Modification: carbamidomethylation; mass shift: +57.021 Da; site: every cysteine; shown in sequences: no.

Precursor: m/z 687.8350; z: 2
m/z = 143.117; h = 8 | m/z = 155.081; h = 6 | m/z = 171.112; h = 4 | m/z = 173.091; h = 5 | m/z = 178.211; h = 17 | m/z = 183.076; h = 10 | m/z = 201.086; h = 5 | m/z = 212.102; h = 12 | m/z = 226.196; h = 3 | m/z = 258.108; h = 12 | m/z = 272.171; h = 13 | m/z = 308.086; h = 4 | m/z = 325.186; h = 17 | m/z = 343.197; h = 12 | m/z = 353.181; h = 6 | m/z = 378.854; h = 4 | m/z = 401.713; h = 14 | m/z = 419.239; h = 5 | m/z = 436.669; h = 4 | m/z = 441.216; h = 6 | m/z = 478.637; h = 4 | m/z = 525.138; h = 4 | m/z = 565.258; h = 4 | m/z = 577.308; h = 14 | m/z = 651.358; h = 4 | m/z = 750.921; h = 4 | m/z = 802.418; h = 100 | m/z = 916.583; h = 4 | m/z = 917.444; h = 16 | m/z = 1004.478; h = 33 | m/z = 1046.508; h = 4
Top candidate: EAGLSDPQGTFPR, confident
Molecular formula: C59H91N17O21; Matched intensity: 67%; Protein match: Xanthine/uracil/vitamin C permease (MSMEI_0549, I7F607); Position in protein: 298-310; Protein's organism: Mycolicibacterium smegmatis; Neutral mass: 1373.655 Da; Order taken from the database: E1-A2, P7-Q8, G9-T10, P12-R13
Fragment matches: 272.171 is y2, 419.239 is y3, 577.308 is y5, 802.418 is y7, 401.713 is y7++, 917.444 is y8, 1004.478 is y9, 201.086 is b2, 258.108 is b3, 183.076 is b2-H2O, 173.091 is a2, 143.117 is int. GL-CO, 171.112 is int. GL

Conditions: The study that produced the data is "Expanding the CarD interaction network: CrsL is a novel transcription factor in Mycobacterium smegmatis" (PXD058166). Derived from Mycolicibacterium smegmatis. Conditions of this sample: material: cells; genotype: wild type (untagged); time: stationary phase (24 h); medium: Middlebrook 7H9 with 0.2% glycerol and 0.05% Tween 80; extract: anti-FLAG immunoprecipitation eluate. The protein sample was treated with trypsin for digestion. Mass spectrometer Orbitrap Fusion Lumos, fragmentation HCD.